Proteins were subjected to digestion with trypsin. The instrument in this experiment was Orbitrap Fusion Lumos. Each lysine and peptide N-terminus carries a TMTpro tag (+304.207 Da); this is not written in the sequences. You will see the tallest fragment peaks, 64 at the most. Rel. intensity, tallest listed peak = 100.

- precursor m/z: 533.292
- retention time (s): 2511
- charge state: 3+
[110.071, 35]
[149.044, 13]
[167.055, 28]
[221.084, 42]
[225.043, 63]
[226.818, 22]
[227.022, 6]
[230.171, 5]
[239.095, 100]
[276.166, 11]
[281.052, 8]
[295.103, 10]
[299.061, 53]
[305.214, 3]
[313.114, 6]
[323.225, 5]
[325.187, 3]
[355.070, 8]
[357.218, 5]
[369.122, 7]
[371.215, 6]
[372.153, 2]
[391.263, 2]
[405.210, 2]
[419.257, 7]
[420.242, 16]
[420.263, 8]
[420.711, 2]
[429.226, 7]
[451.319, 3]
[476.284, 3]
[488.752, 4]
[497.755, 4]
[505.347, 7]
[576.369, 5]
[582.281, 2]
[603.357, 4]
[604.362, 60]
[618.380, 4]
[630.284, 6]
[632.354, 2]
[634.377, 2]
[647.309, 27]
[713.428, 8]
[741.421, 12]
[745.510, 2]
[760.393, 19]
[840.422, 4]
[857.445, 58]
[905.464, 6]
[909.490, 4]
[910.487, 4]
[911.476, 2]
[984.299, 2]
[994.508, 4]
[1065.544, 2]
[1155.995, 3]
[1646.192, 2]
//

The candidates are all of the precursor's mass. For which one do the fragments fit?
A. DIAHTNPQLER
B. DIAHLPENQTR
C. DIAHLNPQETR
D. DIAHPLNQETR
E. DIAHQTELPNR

D, which is DIAHPLNQETR. b and y ions matched to peaks: 9 for A, 12 for B, 11 for C, 14 for D and 9 for E.

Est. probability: 99%
Annotation: 110.071 imm H; 276.166 y2; 305.214 cleaved tag; 325.187 int PLN; 371.215 b4++; 372.153 int NQE; 405.210 y3; 420.242 b1; 420.711 y7-NH3++; 429.226 y7++; 476.284 b6++; 488.752 y8-H2O++; 497.755 y8++; 576.369 a3; 604.362 b3; 630.284 y5-NH3; 647.309 y5; 713.428 a4; 741.421 b4; 760.393 y6; 840.422 y7-NH3; 857.445 y7; 994.508 y8; 1065.544 y9